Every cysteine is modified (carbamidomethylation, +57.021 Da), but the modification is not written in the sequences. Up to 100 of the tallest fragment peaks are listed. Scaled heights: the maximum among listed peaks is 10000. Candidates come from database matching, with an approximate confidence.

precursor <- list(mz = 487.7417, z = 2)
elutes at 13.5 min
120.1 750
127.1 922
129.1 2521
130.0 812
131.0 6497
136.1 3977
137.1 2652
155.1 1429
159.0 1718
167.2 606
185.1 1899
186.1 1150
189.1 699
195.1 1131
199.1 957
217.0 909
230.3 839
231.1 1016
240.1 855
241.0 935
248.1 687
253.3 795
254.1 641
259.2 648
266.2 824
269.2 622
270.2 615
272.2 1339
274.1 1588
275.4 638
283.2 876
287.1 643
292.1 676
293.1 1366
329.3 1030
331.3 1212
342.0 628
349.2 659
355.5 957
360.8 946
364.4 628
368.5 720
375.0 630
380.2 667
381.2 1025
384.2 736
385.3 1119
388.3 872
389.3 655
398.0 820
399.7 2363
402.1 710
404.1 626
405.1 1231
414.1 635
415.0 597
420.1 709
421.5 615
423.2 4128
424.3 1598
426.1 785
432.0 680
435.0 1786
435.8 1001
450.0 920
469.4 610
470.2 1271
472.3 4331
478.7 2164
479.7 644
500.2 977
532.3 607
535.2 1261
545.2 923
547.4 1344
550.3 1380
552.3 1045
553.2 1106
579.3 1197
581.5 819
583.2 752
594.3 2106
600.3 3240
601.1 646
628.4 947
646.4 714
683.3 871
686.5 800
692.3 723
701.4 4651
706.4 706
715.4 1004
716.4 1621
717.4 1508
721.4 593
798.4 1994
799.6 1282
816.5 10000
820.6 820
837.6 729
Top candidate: SADTQSISR[Label:13C(6)15N(4)]
Estimated probability: 99%
Next best: none found
Mods: a heavy SILAC label on R9 | Bonds covered: 7 of 8
Annotated peaks: 185.1 (y1) | 272.2 (y2) | 385.3 (y3) | 472.3 (y4) | 600.3 (y5) | 701.4 (y6) | 816.5 (y7) | 159.0 (b2) | 274.1 (b3) | 683.3 (y6-H2O) | 798.4 (y7-H2O) | 131.0 (a2) | 478.7 (precursor-H2O++) | 601.1 (y5 isotope) | 799.6 (y7-H2O isotope)

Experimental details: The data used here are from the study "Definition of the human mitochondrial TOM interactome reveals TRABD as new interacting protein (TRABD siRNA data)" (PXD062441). Sample source (organism): Homo sapiens. Sample conditions: strain: HEK293 Flp-In T-REx; material: whole cell lysate; medium: SILAC DMEM high glucose with 10% dialyzed FBS; time: 72 h after siRNA transfection; silac mix: TRABD siRNA versus non-targeting siRNA. Proteins were proteolysed with trypsin. Recorded with HCD fragmentation (instrument: Orbitrap Ascend). Fragments were measured at unit resolution, so match them within 0.5 m/z.